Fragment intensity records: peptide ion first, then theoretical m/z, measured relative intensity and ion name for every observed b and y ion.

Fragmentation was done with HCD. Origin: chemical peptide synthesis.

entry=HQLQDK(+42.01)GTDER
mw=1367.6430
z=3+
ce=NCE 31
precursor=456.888
577.258 (100%) "y5"
304.162 (73%) "y2"
266.125 (46%) "b2"
622.294 (29%) "b5"
379.209 (22%) "b3"
419.188 (20%) "y3"
175.119 (18%) "y1"
520.236 (17%) "y4"
507.267 (13%) "b4"
747.363 (8%) "y6"
862.390 (7%) "y7"
374.185 (4%) "y6++"
260.622 (1%) "y4++"
425.214 (1%) "b7++"
792.400 (1%) "b6"

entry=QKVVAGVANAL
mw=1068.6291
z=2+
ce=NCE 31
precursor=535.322
203.139 (100%) "y2"
434.256 (84%) "b9++"
753.462 (69%) "b8"
682.425 (62%) "b7"
132.102 (51%) "y1"
867.505 (42%) "b9"
377.235 (41%) "b8++"
526.335 (39%) "b5"
469.775 (32%) "b10++"
356.229 (29%) "b3"
317.182 (27%) "y3"
341.716 (24%) "b7++"
455.298 (24%) "b4"
583.356 (23%) "b6"
388.219 (18%) "y4"
938.542 (16%) "b10"
615.346 (13%) "y7"
257.161 (11%) "b2"
544.309 (6%) "y6"

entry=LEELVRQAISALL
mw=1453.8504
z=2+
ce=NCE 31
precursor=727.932
1210.679 (100%) "b11"
245.186 (61%) "y2"
470.267 (47%) "b8++"
1052.610 (43%) "b9"
243.134 (37%) "b2"
939.526 (37%) "b8"
570.325 (26%) "b10++"
372.177 (19%) "b3"
526.809 (17%) "b9++"
1139.642 (16%) "b10"
434.748 (14%) "b7++"
132.102 (13%) "y1"
871.536 (10%) "y8"
605.843 (9%) "b11++"
740.430 (9%) "b6"
1323.763 (9%) "b12"
1212.731 (8%) "y11"
485.261 (7%) "b4"
868.489 (7%) "b7"
970.604 (6%) "y9"
584.329 (5%) "b5"
1083.688 (5%) "y10"
316.223 (4%) "y3"
403.255 (4%) "y4"

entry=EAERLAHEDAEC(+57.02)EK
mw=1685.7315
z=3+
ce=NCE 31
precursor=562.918
880.335 (100%) "y7"
670.352 (99%) "b6"
751.293 (98%) "y6"
404.209 (74%) "b7++"
526.244 (63%) "b9++"
509.201 (50%) "y8++"
147.113 (46%) "y1"
468.730 (44%) "b8++"
636.266 (42%) "y5"
626.284 (41%) "b11++"
770.820 (37%) "b13++"
807.411 (34%) "b7"
436.186 (33%) "y3"
779.352 (30%) "y13++"
706.299 (25%) "b12++"
561.762 (24%) "b10++"
743.833 (19%) "y12++"
544.719 (13%) "y9++"
276.155 (11%) "y2"

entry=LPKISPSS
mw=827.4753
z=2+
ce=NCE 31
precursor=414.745
715.398 (100%) "y7"
106.050 (52%) "y1"
290.135 (44%) "y3"
358.203 (43%) "y7++"
539.355 (36%) "b5"
377.167 (35%) "y4"
339.239 (34%) "b3"
618.346 (28%) "y6"
193.082 (13%) "y2"
452.323 (13%) "b4"
318.708 (11%) "b6++"
211.144 (9%) "b2"
723.440 (6%) "b7"
270.181 (5%) "b5++"
490.251 (4%) "y5"

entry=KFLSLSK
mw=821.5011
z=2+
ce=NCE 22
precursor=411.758
694.413 (100%) "y6"
547.345 (41%) "y5"
147.113 (13%) "y1"
434.261 (12%) "y4"
234.145 (10%) "y2"
676.403 (10%) "b6"
589.371 (6%) "b5"
276.171 (5%) "b2"
347.229 (3%) "y3"
389.255 (3%) "b3"

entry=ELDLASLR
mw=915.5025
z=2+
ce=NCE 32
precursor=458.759
446.272 (100%) "y4"
674.383 (61%) "y6"
375.235 (47%) "y3"
559.356 (35%) "y5"
175.119 (19%) "y1"
288.203 (12%) "y2"
243.134 (5%) "b2"
358.161 (3%) "b3"
787.467 (2%) "y7"

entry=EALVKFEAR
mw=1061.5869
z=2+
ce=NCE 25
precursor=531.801
650.362 (100%) "y5"
522.267 (72%) "y4"
246.156 (61%) "y2"
749.430 (57%) "y6"
314.171 (54%) "b3"
431.761 (51%) "y7++"
817.445 (39%) "b7"
467.279 (36%) "y8++"
201.087 (33%) "b2"
413.239 (24%) "b4"
862.515 (16%) "y7"
325.685 (9%) "y5++"
175.119 (7%) "y1"
541.334 (3%) "b5"
688.403 (3%) "b6"
888.483 (2%) "b8"

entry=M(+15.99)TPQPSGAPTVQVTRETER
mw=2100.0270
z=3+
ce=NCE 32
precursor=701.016
814.424 (100%) "y15++"
926.979 (30%) "y17++"
658.352 (7%) "y11++"
249.090 (6%) "b2"
765.897 (6%) "y14++"
722.381 (5%) "y13++"
878.453 (5%) "y16++"
175.119 (4%) "y1"
977.503 (1%) "y18++"